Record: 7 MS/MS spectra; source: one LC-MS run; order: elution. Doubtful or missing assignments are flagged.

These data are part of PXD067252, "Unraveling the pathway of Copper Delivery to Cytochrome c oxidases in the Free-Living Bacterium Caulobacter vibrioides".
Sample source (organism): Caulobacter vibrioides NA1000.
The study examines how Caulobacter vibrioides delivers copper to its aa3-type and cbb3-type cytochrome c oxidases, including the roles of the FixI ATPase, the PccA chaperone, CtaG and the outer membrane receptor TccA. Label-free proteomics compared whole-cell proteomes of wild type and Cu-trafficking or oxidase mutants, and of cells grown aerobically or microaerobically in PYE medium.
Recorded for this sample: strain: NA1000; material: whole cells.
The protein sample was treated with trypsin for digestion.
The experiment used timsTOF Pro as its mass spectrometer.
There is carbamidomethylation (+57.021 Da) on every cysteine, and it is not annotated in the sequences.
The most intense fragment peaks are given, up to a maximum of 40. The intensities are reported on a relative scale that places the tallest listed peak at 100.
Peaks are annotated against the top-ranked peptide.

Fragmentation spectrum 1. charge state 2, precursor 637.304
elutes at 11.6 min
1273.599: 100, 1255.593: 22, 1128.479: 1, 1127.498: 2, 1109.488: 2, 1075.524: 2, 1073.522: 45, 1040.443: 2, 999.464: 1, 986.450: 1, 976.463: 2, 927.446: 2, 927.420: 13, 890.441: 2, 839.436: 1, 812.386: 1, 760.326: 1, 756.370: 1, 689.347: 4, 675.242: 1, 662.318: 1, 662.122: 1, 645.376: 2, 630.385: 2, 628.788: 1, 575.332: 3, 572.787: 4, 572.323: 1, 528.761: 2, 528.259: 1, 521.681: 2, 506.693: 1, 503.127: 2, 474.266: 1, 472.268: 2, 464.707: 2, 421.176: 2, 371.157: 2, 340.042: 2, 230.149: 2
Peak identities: 528.259: y10-H2O^2+, 528.761: y10-NH3^2+, 572.787: y11^2+, 628.788: p-NH3^2+, 689.347: y6, 976.463: y9, 1073.522: y10, 1109.488: b11-H2O, 1127.498: b11, 1273.599: p
Likeliest peptide: EAPSAEDREAAK
Confidence: 0.90
Also possible: n/a
Modifications: none

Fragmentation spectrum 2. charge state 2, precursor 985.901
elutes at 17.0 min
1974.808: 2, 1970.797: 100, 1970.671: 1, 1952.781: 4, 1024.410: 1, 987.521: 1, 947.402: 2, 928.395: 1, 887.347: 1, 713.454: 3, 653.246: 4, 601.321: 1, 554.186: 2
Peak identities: 554.186: b5, 653.246: b6, 887.347: b8, 928.395: y16^2+, 947.402: y8, 1024.410: b9, 1970.797: p
Likeliest peptide: DHDDAVYAHPDEDETNK
Confidence: 0.90
Also possible: n/a
Modifications: none

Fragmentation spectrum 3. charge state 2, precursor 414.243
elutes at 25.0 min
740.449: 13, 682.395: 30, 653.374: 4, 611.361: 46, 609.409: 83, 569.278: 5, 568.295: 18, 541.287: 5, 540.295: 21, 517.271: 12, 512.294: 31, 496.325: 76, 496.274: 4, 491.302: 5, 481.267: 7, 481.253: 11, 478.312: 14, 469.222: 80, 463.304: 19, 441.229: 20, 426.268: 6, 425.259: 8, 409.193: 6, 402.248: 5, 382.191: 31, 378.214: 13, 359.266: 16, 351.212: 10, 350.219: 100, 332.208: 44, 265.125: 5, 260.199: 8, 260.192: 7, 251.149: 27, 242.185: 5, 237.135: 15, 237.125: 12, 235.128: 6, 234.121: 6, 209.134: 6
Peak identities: 242.185: y2-H2O, 260.199: y2, 350.219: internal LHV, 359.266: y3, 382.191: internal MLH, 441.229: a4, 463.304: internal LHVL, 469.222: b4, 478.312: y4-H2O, 496.325: y4, 540.295: a5, 568.295: b5, 609.409: y5, 740.449: y6
Likeliest peptide: SMLHVLK
Confidence: 0.99
Also possible: n/a
Modifications: none

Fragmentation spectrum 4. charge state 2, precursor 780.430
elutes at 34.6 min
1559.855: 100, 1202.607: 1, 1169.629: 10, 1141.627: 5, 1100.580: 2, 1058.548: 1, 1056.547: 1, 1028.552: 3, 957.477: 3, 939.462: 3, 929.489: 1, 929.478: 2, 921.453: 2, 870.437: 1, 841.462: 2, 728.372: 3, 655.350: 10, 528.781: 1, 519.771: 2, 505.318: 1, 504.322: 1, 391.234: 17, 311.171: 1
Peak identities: 391.234: y3, 504.322: y4, 519.771: b11-H2O^2+, 528.781: b11^2+, 655.350: b6, 870.437: b9, 929.478: a10, 939.462: b10-H2O, 957.477: b10, 1028.552: a11, 1056.547: b11, 1141.627: a12, 1169.629: b12, 1559.855: p
Likeliest peptide: RVNVADGASSVIPFK
Confidence: 0.90
Also possible: n/a
Modifications: none

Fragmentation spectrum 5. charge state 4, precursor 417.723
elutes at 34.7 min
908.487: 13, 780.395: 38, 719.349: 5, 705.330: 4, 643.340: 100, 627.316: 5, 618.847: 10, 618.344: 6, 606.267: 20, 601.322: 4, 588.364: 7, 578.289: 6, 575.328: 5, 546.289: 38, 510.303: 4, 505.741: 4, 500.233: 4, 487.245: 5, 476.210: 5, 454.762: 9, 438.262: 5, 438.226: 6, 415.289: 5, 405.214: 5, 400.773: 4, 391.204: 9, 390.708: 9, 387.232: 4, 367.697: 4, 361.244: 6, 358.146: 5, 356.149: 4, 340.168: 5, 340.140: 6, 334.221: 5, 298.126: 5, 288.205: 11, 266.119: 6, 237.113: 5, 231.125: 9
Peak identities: 288.205: y2, 390.708: y6^2+, 546.289: y4, 618.344: y10^2+, 643.340: y5, 780.395: y6, 908.487: y7
Likeliest peptide: FGDIDVLKHPEELR
Confidence: 0.90
Also possible: n/a
Modifications: none

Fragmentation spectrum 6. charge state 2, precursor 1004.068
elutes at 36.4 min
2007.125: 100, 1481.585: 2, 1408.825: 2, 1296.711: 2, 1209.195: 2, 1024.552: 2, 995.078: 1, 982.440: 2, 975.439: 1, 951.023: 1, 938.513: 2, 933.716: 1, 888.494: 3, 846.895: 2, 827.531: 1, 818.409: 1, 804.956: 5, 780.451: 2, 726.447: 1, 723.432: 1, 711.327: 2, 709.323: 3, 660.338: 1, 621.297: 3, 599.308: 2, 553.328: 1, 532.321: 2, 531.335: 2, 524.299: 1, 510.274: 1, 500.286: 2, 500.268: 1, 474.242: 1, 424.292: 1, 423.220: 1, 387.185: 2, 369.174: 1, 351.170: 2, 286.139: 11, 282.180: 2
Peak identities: 500.268: b5, 531.335: y4, 804.956: y14^2+, 938.513: y17-H2O^2+, 995.078: p-H2O^2+, 1024.552: y8, 2007.125: p
Likeliest peptide: IEGVTVILASHQLDEVKR
Confidence: 0.60
Also possible: another sequence or form (0.40)

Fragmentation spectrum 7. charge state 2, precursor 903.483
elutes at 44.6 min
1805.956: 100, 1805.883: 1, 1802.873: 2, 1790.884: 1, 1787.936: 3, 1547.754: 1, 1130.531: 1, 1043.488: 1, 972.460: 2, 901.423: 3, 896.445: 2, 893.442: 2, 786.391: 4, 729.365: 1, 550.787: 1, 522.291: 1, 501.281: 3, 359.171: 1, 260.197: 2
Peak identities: 260.197: y2, 522.291: y4, 550.787: b12^2+, 896.445: b10, 1805.956: p
Likeliest peptide: RPGAEASLGGFGALFDLK
Confidence: 0.60
Also possible: another sequence or form (0.40)